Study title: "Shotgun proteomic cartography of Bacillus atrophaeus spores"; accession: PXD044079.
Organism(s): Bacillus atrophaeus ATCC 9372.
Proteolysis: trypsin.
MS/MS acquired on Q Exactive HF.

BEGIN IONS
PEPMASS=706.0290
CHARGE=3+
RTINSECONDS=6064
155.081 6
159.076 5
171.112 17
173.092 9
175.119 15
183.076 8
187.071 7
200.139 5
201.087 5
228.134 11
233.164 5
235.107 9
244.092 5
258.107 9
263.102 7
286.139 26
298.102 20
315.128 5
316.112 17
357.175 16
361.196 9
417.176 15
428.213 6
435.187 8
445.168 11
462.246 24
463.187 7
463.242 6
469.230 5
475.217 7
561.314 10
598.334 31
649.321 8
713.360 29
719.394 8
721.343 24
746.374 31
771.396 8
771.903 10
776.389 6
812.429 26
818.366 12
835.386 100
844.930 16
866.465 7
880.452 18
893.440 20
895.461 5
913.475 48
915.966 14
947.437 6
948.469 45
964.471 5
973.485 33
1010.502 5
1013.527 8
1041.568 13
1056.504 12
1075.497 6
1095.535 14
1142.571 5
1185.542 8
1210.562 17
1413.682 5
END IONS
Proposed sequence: GLDAAFKDEQKTVDFYLR
Match confidence: almost certain
Share of listed intensity explained: 39%
Labelled peaks: b2 171.11; y1 175.12; int(DAA) 258.11; b3 286.14; b4 357.18; b5 428.21; y4 598.33; y5 713.36; y12(2+) 771.40; y12(2+) isotope 771.90; y6 812.43; y13(2+) 844.93; y14(2+) 880.45; y7-H2O 895.46; y7 913.48; y15(2+) 915.97; b9 947.44; y16-H2O(2+) 964.47; y16(2+) 973.49; y8 1041.57; b10 1075.50; y11 1413.68
Probably mixed in: LNEYFPIEEMK [z=2] - b2 228.13; y5 649.32; y6 746.37; y7 893.44; y8 1056.50; y9 1185.54